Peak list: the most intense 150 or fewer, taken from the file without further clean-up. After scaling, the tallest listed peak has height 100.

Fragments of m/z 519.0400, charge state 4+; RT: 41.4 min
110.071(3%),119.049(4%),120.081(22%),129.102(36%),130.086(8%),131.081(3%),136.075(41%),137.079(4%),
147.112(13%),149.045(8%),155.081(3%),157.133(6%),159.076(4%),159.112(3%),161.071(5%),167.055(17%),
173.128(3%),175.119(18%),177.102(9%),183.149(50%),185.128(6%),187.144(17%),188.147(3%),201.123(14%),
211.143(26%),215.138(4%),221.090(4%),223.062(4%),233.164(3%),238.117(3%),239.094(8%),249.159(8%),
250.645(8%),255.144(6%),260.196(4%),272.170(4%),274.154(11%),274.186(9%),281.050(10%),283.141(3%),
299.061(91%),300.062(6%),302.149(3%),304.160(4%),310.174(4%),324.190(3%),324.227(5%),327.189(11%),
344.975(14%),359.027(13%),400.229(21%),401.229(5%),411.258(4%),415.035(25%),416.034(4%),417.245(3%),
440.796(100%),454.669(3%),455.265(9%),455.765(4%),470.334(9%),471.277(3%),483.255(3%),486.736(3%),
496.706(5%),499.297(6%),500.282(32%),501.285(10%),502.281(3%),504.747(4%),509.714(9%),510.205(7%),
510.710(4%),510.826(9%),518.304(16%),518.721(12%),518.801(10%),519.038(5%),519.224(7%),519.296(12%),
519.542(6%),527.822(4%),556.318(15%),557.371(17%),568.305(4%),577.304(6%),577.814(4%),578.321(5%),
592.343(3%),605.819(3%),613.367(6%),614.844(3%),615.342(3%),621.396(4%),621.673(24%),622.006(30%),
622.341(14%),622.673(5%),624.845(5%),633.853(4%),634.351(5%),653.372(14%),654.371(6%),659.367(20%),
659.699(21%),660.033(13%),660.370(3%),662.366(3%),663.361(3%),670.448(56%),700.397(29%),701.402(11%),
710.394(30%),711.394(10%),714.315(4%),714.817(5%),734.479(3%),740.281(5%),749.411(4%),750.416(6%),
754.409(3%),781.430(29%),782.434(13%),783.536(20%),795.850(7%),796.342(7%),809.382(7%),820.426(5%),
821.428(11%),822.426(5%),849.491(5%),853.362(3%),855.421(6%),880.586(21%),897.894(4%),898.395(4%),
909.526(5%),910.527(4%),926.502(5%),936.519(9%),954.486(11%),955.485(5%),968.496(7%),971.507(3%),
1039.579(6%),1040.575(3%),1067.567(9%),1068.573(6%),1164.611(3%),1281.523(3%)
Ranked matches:
1) PLMSRLFYGVKAGPGVGAPR, high
PTMs: none; Molecular formula: C95H153N27O23S; Error: -2.1 ppm; Source protein: Phostensin (PPP1R18, Q6NYC8); Residues: 447-466; Measured neutral mass: 2072.131 Da
Ion assignments: F immonium (120.081) | Y immonium (136.075) | Y immonium+i (137.079) | y1 (175.119) | a2 (183.149) | b2 (211.143) | y2-NH3 (255.144) | y2 (272.170) | AGPG internal (283.141) | y7^2 (327.189) | y4 (400.229) | y4+i (401.229) | y10^2 (455.265) | y10^2+i (455.765) | y5 (499.297) | precursor^4 (519.038) | y6 (556.318) | y13^2 (614.844) | y13^2+i (615.342) | y18^3 (621.673) | y18^3+i (622.006) | y18^3+2i (622.341) | y18^3+3i (622.673) | y7 (653.372) | y7+i (654.371) | y19^3 (659.367) | y19^3+i (659.699) | y19^3+2i (660.033) | y19^3+3i (660.370) | y8 (710.394) | y8+i (711.394) | b14-H2O^2 (750.416) | y9 (781.430) | y9+i (782.434) | y10 (909.526) | y10+i (910.527) | b10 (1164.611)

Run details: The sample is from Homo sapiens. Fragmentation was carried out by HCD.